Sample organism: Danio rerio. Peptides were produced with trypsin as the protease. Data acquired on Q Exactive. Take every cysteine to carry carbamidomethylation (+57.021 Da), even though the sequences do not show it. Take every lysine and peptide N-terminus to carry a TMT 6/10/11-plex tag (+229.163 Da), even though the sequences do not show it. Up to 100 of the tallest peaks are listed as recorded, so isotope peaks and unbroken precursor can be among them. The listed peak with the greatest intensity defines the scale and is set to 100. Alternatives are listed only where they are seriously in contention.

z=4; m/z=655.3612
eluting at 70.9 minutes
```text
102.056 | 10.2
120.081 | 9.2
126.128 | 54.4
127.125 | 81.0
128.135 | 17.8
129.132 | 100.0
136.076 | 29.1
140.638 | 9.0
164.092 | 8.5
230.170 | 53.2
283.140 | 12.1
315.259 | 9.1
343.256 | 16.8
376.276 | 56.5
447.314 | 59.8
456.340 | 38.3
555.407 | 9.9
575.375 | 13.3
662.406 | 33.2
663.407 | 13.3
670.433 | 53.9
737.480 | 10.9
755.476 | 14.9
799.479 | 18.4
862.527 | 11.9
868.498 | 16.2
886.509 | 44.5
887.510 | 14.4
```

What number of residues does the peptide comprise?
It contains 20 residues.

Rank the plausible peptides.
LIVDESINEDNSVVSLSQAK - 99%

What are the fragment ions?
reporter ion 129.132; reporter ion 127.125; y2 447.314; y1 376.276; reporter ion 126.128; b4 670.433; intact tag 230.170; b6 886.509; b2 456.340; y4 662.406; b5 799.479; reporter ion 128.135; b1 343.256; b6-H2O 868.498; b6 iso1 887.510; y3 575.375; y4 iso1 663.407; y6 862.527; imm E 102.056; b3 555.407; a1 315.259

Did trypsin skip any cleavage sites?
Zero missed sites.

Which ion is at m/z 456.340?
m/z 456.340 corresponds to b2, i.e. the first 2 residues (LI), charge 1+.

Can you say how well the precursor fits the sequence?
The m/z should be 655.3627 in theory, so the error is -2.3 ppm.

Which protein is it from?
Transitional endoplasmic reticulum ATPase (vcp, Q7ZU99), residues 26 to 45.